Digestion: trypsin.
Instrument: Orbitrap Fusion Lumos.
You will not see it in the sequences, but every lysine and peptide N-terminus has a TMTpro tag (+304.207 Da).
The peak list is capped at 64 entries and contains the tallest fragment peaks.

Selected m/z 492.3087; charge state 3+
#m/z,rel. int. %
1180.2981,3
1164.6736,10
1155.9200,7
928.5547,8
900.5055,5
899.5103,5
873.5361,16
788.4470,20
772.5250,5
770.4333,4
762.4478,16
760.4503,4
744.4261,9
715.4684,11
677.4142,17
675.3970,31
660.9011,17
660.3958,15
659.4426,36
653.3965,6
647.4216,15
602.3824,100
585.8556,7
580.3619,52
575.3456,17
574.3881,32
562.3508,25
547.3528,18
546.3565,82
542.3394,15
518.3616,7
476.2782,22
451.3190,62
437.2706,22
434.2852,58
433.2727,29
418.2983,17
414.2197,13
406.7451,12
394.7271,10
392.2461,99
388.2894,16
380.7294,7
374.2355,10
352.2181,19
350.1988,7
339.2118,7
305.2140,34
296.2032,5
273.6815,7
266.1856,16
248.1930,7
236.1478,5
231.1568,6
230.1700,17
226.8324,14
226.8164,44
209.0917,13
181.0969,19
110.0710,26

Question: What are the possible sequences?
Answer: SPLLT(-18.01)PEK - probable

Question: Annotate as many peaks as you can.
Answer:
m/z 602.3824: b3+
m/z 392.2461: b1+
m/z 451.3190: y1+
m/z 580.3619: y2+
m/z 305.2140: tag ion
m/z 574.3881: a3+
m/z 562.3508: y2-H2O+
m/z 437.2706: y5++
m/z 181.0969: internal T(-18.01)P
m/z 677.4142: y3+
m/z 873.5361: y5+
m/z 542.3394: y7++
m/z 715.4684: b4+
m/z 339.2118: y3++
m/z 380.7294: y4++
m/z 760.4503: y4+

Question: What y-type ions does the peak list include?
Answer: y1, y2, y3, y4, y5 and y7.

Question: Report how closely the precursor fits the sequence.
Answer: Error in ppm: -0.6 (calculated m/z 492.3090).

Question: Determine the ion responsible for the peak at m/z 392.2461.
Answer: Assignment for m/z 392.2461: b1+, i.e. the first residue (S), charge 1+.

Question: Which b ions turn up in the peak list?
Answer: b1, b3 and b4.